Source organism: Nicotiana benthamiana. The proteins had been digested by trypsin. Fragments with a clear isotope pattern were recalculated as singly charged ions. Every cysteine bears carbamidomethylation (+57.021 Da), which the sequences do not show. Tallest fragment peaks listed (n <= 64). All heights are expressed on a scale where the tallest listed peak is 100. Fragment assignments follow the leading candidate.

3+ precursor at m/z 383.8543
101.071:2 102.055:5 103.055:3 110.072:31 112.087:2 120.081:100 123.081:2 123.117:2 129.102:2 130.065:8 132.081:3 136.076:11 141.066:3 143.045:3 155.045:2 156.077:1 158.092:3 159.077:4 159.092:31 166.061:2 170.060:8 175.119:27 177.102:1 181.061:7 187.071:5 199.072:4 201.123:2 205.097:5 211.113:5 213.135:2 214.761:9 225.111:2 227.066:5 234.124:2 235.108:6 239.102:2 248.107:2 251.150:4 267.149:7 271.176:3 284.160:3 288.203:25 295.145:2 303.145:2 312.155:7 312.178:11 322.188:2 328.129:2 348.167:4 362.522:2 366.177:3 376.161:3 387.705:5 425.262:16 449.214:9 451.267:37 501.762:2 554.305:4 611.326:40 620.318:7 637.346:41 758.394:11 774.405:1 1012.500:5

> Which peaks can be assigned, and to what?
y1 +R (175.119), y2 +L (288.203), y3 +Y (451.267), y4 +W (637.346), y5 +H (774.405), y5++ (387.705), y7++ +DL (501.762), y1-NH3 (158.092), y2-NH3 (271.176), y4-NH3 (620.318), b2-CH4SO (199.072), b3-CH4SO (312.155), b4-CH4SO (449.214), b4-H2O++ (248.107), precursor-CH4SO+++ (362.522), internal-DLH (366.177), imm(H) (110.072), imm(R-NH3) (112.087), imm(Y) (136.076), imm(W) (159.092)

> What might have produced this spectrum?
{"M(+15.99)DLHWYLR": "99%"}

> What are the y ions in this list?
y1, y2, y3, y4, y5 and y7.

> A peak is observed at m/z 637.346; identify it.
The ion observed at m/z 637.346 is y4. It represents the last 4 residues (WYLR), charge 1+.